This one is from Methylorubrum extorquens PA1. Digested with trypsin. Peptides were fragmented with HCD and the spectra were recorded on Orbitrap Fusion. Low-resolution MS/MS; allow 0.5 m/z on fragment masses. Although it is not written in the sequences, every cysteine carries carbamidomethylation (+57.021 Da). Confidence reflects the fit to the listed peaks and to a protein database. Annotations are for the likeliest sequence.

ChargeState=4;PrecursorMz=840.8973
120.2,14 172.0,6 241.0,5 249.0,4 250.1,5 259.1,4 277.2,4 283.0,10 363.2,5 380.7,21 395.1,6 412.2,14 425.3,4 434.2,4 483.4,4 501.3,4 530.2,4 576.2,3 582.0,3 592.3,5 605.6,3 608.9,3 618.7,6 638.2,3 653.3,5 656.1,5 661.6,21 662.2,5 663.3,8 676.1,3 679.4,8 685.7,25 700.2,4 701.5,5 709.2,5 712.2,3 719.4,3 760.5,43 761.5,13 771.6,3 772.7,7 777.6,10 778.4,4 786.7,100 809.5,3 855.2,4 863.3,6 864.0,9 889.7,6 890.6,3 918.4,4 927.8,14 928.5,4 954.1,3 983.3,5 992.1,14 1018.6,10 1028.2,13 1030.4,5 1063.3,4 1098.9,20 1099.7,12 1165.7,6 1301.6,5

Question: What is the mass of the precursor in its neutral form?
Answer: A neutral mass of 3359.560 Da follows from (m/z − 1.00728) × 4.

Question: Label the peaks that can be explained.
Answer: {"y3 +TSR": 363.2, "y6 +SAA": 592.3, "y7 +A": 663.3, "y8 +P": 760.5, "y8^2+": 380.7, "y9 +E": 889.7, "y10 +E": 1018.6, "y11 +F": 1165.7, "b12^2+": 701.5, "b14^2+ +VA": 786.7, "b17^2+ +PGQ": 927.8, "b18^2+ +E": 992.1, "b19^3+ +A": 685.7, "b21^2+ +AA": 1098.9, "b14-18^2+": 777.6, "F immonium": 120.2, "y8 isotope": 761.5, "y9 isotope": 890.6}

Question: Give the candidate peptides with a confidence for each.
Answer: ECGLHLHRPEGDVAPGQEAAAFEEPASAATSR (99%)

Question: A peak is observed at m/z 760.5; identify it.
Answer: What appears at m/z 760.5 is y8, namely the last 8 residues (PASAATSR), charge 1+.

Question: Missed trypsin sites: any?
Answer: None were missed.